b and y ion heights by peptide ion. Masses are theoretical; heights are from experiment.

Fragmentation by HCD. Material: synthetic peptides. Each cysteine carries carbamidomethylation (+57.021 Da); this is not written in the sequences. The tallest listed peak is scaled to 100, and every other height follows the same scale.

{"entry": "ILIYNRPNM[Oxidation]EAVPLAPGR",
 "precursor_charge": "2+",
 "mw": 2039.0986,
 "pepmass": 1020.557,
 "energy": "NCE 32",
 "mz_values": [175.12, 227.18, 329.19, 340.26, 400.23, 610.37, 617.37, 666.34, 709.44, 773.47, 780.47, 907.47, 909.52, 984.56, 1260.64, 1267.65, 1430.75, 1711.92],
 "intensity_values": [58, 52, 100, 16, 30, 90, 5, 8, 8, 39, 47, 19, 12, 5, 9, 27, 20, 19],
 "ion": ["y1", "b2", "y3", "b3", "y4", "y6", "b5", "b11++", "y7", "b6", "y8", "y16++", "y9", "b8", "b10", "y12", "b12", "b15"]}

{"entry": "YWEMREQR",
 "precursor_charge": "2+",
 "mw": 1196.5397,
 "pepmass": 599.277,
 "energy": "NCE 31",
 "mz_values": [175.12, 303.18, 350.15, 360.18, 424.71, 432.22, 479.19, 517.75, 719.36, 766.33, 848.40, 895.38, 1023.44],
 "intensity_values": [40, 100, 32, 68, 8, 13, 12, 15, 3, 14, 8, 65, 23],
 "ion": ["y1", "y2", "b2", "y5++", "y6++", "y3", "b3", "y7++", "y5", "b5", "y6", "b6", "b7"]}

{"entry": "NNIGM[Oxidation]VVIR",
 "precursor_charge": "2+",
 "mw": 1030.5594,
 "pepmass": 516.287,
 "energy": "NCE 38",
 "mz_values": [175.12, 229.09, 288.20, 342.18, 387.27, 486.34, 633.38, 690.40, 803.48],
 "intensity_values": [70, 100, 21, 15, 30, 38, 14, 74, 21],
 "ion": ["y1", "b2", "y2", "b3", "y3", "y4", "y5", "y6", "y7"]}

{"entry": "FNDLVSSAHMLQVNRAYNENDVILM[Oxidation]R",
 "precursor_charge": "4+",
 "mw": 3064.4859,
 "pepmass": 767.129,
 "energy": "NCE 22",
 "mz_values": [175.12, 218.12, 262.12, 274.66, 322.15, 324.20, 377.15, 381.71, 435.24, 438.73, 486.23, 490.23, 548.32, 551.75, 560.28, 589.30, 595.30, 672.32, 676.33, 677.33, 721.86, 730.68, 744.71, 755.38, 762.42, 763.36, 768.38, 768.70, 797.39, 807.04, 812.40, 826.41, 834.40, 840.06, 859.43, 861.93, 876.46, 892.45, 897.12, 925.96, 935.47, 973.48, 982.50, 1031.00, 1048.02, 1095.52, 1152.54, 1210.06, 1239.10, 1259.59],
 "intensity_values": [3, 1, 53, 5, 3, 4, 53, 1, 19, 3, 3, 21, 37, 2, 1, 14, 1, 2, 2, 2, 2, 3, 4, 2, 10, 51, 11, 6, 10, 15, 6, 94, 2, 4, 100, 6, 5, 2, 32, 8, 88, 27, 7, 2, 4, 2, 1, 12, 2, 4],
 "ion": ["y1", "y3++", "b2", "y4++", "y2", "y5++", "b3", "y6++", "y3", "y7++", "b9++", "b4", "y4", "b10++", "y9++", "b5", "b16+++", "b12++", "b6", "y11++", "b13++", "b19+++", "y18+++", "y12++", "y6", "b7", "y19+++", "b20+++", "y20+++", "b21+++", "y13++", "y21+++", "b8", "b22+++", "y22+++", "y14++", "y7", "b16++", "y23+++", "y15++", "y24+++", "y25+++", "y16++", "b18++", "y17++", "b19++", "b20++", "b21++", "y21++", "b22++"]}

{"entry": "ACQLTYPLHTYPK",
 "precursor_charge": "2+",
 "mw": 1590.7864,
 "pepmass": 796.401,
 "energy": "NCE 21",
 "mz_values": [232.08, 244.17, 360.13, 407.23, 473.22, 645.34, 680.87, 737.33, 855.47, 1018.54, 1119.58, 1232.67, 1348.64, 1360.73],
 "intensity_values": [15, 43, 37, 13, 26, 15, 29, 20, 100, 47, 67, 32, 34, 16],
 "ion": ["b2", "y2", "b3", "y3", "b4", "y5", "y11++", "b6", "y7", "y8", "y9", "y10", "b11", "y11"]}

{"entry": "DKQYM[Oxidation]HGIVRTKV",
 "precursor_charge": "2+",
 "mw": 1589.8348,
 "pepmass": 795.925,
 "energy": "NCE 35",
 "mz_values": [244.13, 246.18, 347.23, 372.19, 455.29, 503.33, 528.80, 535.25, 602.40, 610.33, 622.81, 674.36, 682.29, 715.48, 737.39, 738.41, 772.50, 819.35, 909.56, 989.45, 1056.60, 1088.52, 1219.66],
 "intensity_values": [42, 10, 8, 60, 15, 32, 4, 22, 29, 7, 5, 10, 4, 16, 20, 32, 100, 10, 99, 5, 22, 6, 18],
 "ion": ["b2", "y2", "y3", "b3", "y8++", "y4", "y9++", "b4", "y5", "y10++", "b10++", "y11++", "b5", "y6", "b12++", "y12++", "y7", "b6", "y8", "b8", "y9", "b9", "y10"]}

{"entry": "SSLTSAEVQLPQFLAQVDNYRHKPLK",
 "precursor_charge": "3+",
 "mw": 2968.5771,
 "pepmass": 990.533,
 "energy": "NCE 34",
 "mz_values": [147.11, 175.07, 260.20, 288.16, 357.25, 389.20, 485.34, 547.27, 622.40, 676.31, 699.39, 734.90, 775.38, 778.50, 791.45, 864.98, 941.57, 977.54, 1034.08, 1055.61, 1098.11, 1113.58, 1147.64, 1170.64, 1212.16, 1247.68, 1269.71, 1291.20, 1397.76, 1468.80, 1581.89, 1728.95, 1954.07],
 "intensity_values": [18, 13, 6, 17, 97, 21, 14, 10, 8, 10, 14, 5, 5, 7, 8, 7, 6, 100, 31, 34, 14, 15, 13, 18, 10, 12, 18, 7, 14, 30, 13, 8, 12],
 "ion": ["y1", "b2", "y2", "b3", "y3", "b4", "y4", "b6", "y5", "b7", "y11++", "y12++", "b8", "y6", "y13++", "y14++", "y7", "y16++", "y17++", "y8", "y18++", "b11", "y19++", "y9", "y20++", "y21++", "y10", "y22++", "y11", "y12", "y13", "y14", "y16"]}

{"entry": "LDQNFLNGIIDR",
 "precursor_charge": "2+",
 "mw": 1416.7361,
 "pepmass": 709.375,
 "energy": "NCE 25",
 "mz_values": [175.12, 229.12, 290.15, 357.18, 400.73, 403.23, 471.22, 474.27, 516.31, 531.29, 573.34, 595.32, 618.29, 652.83, 687.38, 731.37, 800.46, 845.42, 902.44, 947.53, 1015.52, 1061.57, 1128.60, 1189.63, 1243.63, 1304.66],
 "intensity_values": [16, 18, 35, 27, 1, 57, 22, 1, 10, 1, 64, 40, 37, 8, 100, 11, 93, 5, 3, 38, 5, 36, 2, 6, 1, 5],
 "ion": ["y1", "b2", "y2", "b3", "y7++", "y3", "b4", "y8++", "y4", "y9++", "y5", "y10++", "b5", "y11++", "y6", "b6", "y7", "b7", "b8", "y8", "b9", "y9", "b10", "y10", "b11", "y11"]}